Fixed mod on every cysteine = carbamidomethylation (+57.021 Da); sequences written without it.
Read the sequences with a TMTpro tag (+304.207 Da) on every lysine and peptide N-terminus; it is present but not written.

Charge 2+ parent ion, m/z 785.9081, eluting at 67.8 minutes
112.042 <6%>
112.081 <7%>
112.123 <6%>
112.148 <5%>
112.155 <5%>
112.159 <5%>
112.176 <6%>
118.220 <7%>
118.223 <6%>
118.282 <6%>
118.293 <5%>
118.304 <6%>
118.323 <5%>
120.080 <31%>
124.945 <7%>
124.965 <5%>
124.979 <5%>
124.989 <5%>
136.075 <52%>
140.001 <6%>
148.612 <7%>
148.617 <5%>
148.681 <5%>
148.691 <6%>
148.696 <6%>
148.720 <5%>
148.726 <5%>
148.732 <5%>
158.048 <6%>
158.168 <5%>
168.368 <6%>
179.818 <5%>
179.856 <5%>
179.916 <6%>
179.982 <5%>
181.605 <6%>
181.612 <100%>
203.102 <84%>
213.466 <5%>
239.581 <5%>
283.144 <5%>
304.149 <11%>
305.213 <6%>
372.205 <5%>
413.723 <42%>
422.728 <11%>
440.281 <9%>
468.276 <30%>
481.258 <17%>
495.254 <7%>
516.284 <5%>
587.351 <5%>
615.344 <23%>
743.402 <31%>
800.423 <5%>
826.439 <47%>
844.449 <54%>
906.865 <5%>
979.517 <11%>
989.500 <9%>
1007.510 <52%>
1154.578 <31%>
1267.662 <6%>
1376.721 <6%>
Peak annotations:
203.10,y2
844.45,b4
1007.51,b5
136.08,immonium Y
826.44,b4-18
120.08,immonium F
1154.58,b6
743.40,b3
468.28,b1
615.34,b2
304.15,y3
979.52,a5
440.28,a1
989.50,b5-18
1267.66,b7
305.21,intact tag
587.35,a2
Top candidate: YFQTYFLTPS
Estimated probability: 0.99
Modified residues: only the fixed ones
Elemental formula: C71[13C]7H108N12[15N]2O20
Calculated mass: 1569.8040 Da
Matched intensity: 55%
Source protein: Guanine nucleotide-binding protein-like 1 (GNL1, P36915)
Location: 397-406

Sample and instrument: Source species: Homo sapiens. Recorded for this sample: material: Merkel cell carcinoma cells. Protein digestion was performed with trypsin. Instrument: Orbitrap Eclipse (fragmentation by HCD).